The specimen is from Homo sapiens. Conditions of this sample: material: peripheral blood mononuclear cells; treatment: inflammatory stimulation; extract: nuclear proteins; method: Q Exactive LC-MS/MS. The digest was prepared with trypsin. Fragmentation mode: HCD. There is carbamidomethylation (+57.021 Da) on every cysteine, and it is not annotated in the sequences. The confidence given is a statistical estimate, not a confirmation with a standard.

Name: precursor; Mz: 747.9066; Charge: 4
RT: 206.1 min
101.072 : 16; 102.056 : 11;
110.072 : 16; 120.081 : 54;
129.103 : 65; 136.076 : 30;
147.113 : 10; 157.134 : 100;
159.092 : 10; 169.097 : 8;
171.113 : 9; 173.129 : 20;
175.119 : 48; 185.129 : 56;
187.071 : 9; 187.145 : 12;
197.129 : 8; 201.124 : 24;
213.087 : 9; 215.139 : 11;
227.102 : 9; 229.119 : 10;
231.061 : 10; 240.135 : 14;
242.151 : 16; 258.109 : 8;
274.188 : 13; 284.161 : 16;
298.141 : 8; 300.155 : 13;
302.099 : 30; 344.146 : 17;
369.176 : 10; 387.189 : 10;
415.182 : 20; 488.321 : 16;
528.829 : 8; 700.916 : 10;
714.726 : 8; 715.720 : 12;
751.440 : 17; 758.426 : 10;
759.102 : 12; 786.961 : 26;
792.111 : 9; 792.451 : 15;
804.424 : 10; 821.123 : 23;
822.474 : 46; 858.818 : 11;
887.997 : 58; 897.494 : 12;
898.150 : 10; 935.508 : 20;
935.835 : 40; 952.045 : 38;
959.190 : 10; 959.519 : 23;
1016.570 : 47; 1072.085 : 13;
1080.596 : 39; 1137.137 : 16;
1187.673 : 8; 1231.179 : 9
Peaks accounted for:
175.119	y1 +R
274.188	y2 +V
488.321	y4 +TL
528.829	y9 2+
700.916	y12 2+ +SKE
751.440	y13 2+ +T
786.961	y14 2+ +A
822.474	y15 2+ +A
887.997	y16 2+ +M
952.045	y17 2+ +K
1016.570	y18 2+ +E
1080.596	y19 2+ +Q
1137.137	y20 2+ +L
758.426	y20 3+
1187.673	y21 2+ +T
792.111	y21 3+
1231.179	y22 2+ +S
821.123	y22 3+
858.818	y23 3+ +L
935.508	y25 3+ +DD
959.190	y26 3+ +A
185.129	b2 +LA
300.155	b3 +D
415.182	b4 +D
1072.085	y19-NH3 2+
157.134	a2
387.189	a4
171.113	internal-VA
173.129	internal-LS-CO
187.071	internal-AD
187.145	internal-TL-CO
197.129	internal-TL-H2O
201.124	internal-LS
215.139	internal-TL
229.119	internal-DL
231.061	internal-DD
242.151	internal-LQ
258.109	internal-QE
302.099	internal-ADD
344.146	internal-DDL
101.072	imm. Q
102.056	imm. E
792.451	y21 3+ isotope
935.835	y25 3+ isotope
959.519	y26 3+ isotope
Top candidate: LADDLSTLQEKMAATSKEVARLETLVR
Confidence: near certain
Mods: none
Precursor error: +0.4 ppm
Backbone bonds with an ion: 19 of 26
Taxon: Homo sapiens
Precursor neutral mass: 2987.597 Da
Order taken from the database: S16-E18, V19-E23, T24-L25